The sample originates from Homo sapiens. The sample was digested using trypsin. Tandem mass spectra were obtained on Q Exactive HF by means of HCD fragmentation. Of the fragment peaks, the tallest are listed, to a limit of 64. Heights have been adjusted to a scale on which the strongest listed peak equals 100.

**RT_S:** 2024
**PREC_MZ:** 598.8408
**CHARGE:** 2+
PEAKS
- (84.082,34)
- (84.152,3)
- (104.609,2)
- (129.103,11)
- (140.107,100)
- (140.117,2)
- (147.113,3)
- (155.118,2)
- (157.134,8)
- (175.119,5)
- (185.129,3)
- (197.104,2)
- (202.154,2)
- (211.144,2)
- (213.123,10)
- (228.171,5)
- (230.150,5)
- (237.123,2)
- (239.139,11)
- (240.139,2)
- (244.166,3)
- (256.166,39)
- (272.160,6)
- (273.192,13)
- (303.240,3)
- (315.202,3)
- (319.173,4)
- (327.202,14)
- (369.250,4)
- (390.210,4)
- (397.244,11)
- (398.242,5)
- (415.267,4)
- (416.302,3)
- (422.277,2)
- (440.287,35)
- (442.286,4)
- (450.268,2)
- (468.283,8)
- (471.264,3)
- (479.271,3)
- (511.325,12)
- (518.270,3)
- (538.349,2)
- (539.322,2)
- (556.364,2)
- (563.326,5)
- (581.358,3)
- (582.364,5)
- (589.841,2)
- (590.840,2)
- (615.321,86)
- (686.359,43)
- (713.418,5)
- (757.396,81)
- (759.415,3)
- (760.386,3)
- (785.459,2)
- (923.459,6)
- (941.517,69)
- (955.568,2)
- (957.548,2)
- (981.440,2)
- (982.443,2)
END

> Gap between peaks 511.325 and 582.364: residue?
With a residue mass of 71.037, alanine (A) matches the gap of 71.039.

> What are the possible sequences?
AK(+56.03)K(+56.03)AAPGAAGSR 90%

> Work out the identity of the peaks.
y1: 175.12
a2: 228.17
b2-NH3: 239.14
b2: 256.17
y3: 319.17
K(+56.03)AA internal: 327.20
K(+56.03)K(+56.03) internal: 369.25
y4: 390.21
b3-H2O: 422.28
b3: 440.29
y10^2: 471.26
b4: 511.33
y6: 518.27
y11^2: 563.33
b5: 582.36
prec-H2O^2: 589.84
y7: 615.32
y8: 686.36
y9: 757.40
y10: 941.52

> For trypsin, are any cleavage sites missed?
No, none.